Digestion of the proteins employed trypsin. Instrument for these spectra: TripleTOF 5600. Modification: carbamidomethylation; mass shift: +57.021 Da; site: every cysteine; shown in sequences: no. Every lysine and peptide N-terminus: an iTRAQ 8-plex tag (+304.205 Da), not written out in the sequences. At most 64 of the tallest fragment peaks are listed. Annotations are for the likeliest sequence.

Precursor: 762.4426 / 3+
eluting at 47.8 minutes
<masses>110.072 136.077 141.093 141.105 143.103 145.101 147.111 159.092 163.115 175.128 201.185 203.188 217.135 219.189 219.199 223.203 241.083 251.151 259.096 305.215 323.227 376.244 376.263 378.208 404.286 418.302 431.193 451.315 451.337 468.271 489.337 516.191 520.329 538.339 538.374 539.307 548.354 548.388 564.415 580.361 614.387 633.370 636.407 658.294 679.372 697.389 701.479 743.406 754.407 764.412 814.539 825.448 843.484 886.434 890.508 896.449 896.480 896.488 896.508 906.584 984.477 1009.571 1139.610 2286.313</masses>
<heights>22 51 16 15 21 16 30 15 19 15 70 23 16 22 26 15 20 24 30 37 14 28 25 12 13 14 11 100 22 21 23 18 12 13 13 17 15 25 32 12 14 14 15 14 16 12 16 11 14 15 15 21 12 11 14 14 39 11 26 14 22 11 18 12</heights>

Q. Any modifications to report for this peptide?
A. None to report.

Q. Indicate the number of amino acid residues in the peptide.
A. Peptide length = 16 residues.

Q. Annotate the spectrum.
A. 451.315 is y1; 814.539 is y4; 468.271 is b1; 539.307 is b2; 697.389 is b4; 754.407 is b5; 825.448 is b6; 896.480 is b7; 1009.571 is b8; 679.372 is b4-H2O; 110.072 is imm(H); 136.077 is imm(Y); 305.215 is tag ion

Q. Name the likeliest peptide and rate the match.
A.
#1 YAGTGAAIEYAVLHLK, 0.99

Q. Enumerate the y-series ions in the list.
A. y1 and y4.